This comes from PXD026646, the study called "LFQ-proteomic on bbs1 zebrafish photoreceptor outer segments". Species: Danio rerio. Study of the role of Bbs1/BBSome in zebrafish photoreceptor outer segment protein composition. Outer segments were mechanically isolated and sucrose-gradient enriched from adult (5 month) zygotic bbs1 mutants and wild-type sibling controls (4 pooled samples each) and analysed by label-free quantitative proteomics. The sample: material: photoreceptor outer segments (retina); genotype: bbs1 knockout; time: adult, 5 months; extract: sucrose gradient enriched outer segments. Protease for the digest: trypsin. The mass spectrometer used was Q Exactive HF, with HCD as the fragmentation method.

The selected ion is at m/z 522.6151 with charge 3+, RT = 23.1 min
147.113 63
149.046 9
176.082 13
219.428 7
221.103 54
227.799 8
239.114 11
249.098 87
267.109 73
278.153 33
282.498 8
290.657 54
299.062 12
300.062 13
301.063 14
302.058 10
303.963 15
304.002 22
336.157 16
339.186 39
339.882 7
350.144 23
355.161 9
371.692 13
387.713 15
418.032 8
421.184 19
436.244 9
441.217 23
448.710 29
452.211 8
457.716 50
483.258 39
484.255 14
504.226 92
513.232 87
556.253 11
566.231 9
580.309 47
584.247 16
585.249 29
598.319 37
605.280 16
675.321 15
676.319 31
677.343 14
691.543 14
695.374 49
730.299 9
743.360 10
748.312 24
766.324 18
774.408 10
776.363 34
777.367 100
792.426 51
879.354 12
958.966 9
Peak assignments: 147.113 -> y1; 598.319 -> y5; 695.374 -> y6; 792.426 -> y7; 483.258 -> b5; 580.309 -> b6; 290.657 -> b6²⁺; 339.186 -> b7²⁺; 774.408 -> b8; 387.713 -> b8²⁺; 436.244 -> b9²⁺; 355.161 -> int. PEQ; 452.211 -> int. PPEQ
First choice: KPGEAPPPPPPPEQK - confident
Formula: C72H112N18O21; Mass error: -0.9 ppm; Explained intensity: 27%; Backbone bonds with an ion: 7 of 14; From protein: Uncharacterized protein cngb1a isoform X1 (cngb1a, A0A8M3AS70); Organism: Danio rerio